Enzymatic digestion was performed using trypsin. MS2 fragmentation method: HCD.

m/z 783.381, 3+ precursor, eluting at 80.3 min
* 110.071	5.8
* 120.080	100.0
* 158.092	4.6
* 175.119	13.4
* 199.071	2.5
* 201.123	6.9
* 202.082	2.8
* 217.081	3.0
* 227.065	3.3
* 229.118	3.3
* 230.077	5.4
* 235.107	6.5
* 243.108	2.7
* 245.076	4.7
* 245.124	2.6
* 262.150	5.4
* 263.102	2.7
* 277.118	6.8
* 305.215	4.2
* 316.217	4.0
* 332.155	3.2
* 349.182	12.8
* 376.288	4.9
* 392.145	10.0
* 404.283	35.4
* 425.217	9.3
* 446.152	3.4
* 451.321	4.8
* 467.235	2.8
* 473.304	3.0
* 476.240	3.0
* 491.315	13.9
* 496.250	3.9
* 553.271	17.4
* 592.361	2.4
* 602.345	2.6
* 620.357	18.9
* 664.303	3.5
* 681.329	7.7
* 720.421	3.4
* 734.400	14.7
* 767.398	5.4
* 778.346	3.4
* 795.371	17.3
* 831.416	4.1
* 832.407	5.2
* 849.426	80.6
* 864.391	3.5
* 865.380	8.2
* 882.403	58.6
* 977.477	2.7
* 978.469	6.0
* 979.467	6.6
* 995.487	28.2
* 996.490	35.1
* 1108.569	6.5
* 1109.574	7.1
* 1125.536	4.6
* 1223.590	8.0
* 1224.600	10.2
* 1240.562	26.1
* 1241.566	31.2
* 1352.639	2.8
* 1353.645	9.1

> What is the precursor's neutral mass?
Evaluating 3 × (m/z − 1.00728) gives 2347.121 Da.

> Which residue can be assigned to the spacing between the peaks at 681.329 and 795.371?
The residue mass of asparagine (N) is 114.043, which matches the gap of 114.042.

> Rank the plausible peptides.
(+304.21)-VSENDFEDLLSNQGFSSR
Certainty: 0.99
Other contenders: -

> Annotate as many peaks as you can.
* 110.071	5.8 unassigned
* 120.080	100.0 immonium F
* 158.092	4.6 y_1-NH3
* 175.119	13.4 y_1
* 199.071	2.5 internal SE-H2O
* 201.123	6.9 internal LS
* 202.082	2.8 internal SN
* 217.081	3.0 internal SE
* 227.065	3.3 internal ED-H2O
* 229.118	3.3 internal DL
* 230.077	5.4 internal ND
* 235.107	6.5 internal FS
* 243.108	2.7 internal NQ
* 245.076	4.7 internal ED
* 245.124	2.6 y_2-NH3
* 262.150	5.4 y_2
* 263.102	2.7 internal DF
* 277.118	6.8 internal FE
* 305.215	4.2 tag ion
* 316.217	4.0 unassigned
* 332.155	3.2 y_3-NH3
* 349.182	12.8 y_3
* 376.288	4.9 a_1
* 392.145	10.0 internal DFE
* 404.283	35.4 b_1
* 425.217	9.3 unassigned
* 446.152	3.4 internal SEND
* 451.321	4.8 unassigned
* 467.235	2.8 unassigned
* 473.304	3.0 b_2-H2O
* 476.240	3.0 unassigned
* 491.315	13.9 b_2
* 496.250	3.9 y_4
* 553.271	17.4 y_5
* 592.361	2.4 a_3
* 602.345	2.6 b_3-H2O
* 620.357	18.9 b_3
* 664.303	3.5 y_6-NH3
* 681.329	7.7 y_6
* 720.421	3.4 unassigned
* 734.400	14.7 b_4
* 767.398	5.4 unassigned
* 778.346	3.4 y_7-NH3
* 795.371	17.3 y_7
* 831.416	4.1 b_5-H2O
* 832.407	5.2 unassigned
* 849.426	80.6 b_5
* 864.391	3.5 y_8-H2O
* 865.380	8.2 y_8-NH3
* 882.403	58.6 y_8
* 977.477	2.7 y_9-H2O
* 978.469	6.0 unassigned
* 979.467	6.6 b_6-NH3
* 995.487	28.2 y_9
* 996.490	35.1 b_6
* 1108.569	6.5 y_10
* 1109.574	7.1 y_10 13C
* 1125.536	4.6 b_7
* 1223.590	8.0 y_11
* 1224.600	10.2 y_11 13C
* 1240.562	26.1 b_8
* 1241.566	31.2 b_8 13C
* 1352.639	2.8 y_12
* 1353.645	9.1 b_9

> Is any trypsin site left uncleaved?
Missed cleavages: none.

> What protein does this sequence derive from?
Cyclin-G-associated kinase (GAK, O14976), residues 1175 to 1192.